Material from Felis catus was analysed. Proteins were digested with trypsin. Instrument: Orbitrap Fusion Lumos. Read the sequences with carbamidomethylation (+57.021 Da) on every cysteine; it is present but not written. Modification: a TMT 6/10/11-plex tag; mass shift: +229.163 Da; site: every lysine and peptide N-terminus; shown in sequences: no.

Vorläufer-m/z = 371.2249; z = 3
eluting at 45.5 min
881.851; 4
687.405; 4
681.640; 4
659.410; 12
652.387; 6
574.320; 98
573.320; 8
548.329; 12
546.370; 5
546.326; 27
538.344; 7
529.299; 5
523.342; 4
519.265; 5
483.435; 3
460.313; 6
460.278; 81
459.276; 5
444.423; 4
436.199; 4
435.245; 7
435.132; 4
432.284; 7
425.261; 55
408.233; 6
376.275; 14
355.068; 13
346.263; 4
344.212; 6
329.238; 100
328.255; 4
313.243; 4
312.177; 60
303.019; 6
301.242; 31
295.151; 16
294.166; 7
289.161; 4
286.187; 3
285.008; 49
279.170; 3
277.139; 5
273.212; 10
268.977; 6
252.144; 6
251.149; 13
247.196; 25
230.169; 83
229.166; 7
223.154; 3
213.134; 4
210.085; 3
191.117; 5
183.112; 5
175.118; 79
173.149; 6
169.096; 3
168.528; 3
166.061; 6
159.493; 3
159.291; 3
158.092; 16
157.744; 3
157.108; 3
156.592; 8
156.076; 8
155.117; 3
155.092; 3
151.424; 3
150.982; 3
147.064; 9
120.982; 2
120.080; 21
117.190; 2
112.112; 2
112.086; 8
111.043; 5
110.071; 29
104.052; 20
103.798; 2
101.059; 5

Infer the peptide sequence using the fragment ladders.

With a charge of 3+, the precursor at m/z 371.2249 amounts to 1110.653 Da as a neutral molecule.

From a start of water plus a proton (19.018), the y ions read from the C-terminal end:
y1 175.118: +156.100 = R
y2 312.177: +137.059 = H
y3 425.261: +113.084 = L/I
y4 538.344: +113.083 = L/I
y5 652.387: +114.043 = N
Subtract the last y ion from the whole peptide (MH+): 459.27 = perhaps E + T, or M + V, after taking off the terminal +229.16 (order unknown)

The b-ion series, read from the N-terminus, with a start of 1.007 (one proton):
b1 329.238: +328.231 = V with the terminal +229.16
b2 460.278: +131.040 = M
b3 574.320: +114.042 = N
b4 687.405: +113.085 = L/I
The last b ion falls 406.24 short of MH+ minus water, which corresponds to a stretch that the mass alone does not identify

VMNILHR is the matched peptide, and its calculated mass is 1110.653 Da. The masses do not tell L from I, so that choice is not read from the ladders.

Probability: 0.99
Assigned peaks:
175.118,y1
312.177,y2
156.592,y2^2+
425.261,y3
213.134,y3^2+
538.344,y4
652.387,y5
329.238,b1
460.278,b2
574.320,b3
687.405,b4
157.108,y1-H2O
158.092,y1-NH3
294.166,y2-H2O
295.151,y2-NH3
408.233,y3-NH3
301.242,a1
432.284,a2
546.326,a3
659.410,a4
223.154,internal-LH-CO
251.149,internal-LH
104.052,imm(M)
110.071,imm(H)
112.086,imm(R-NH3)
230.169,intact tag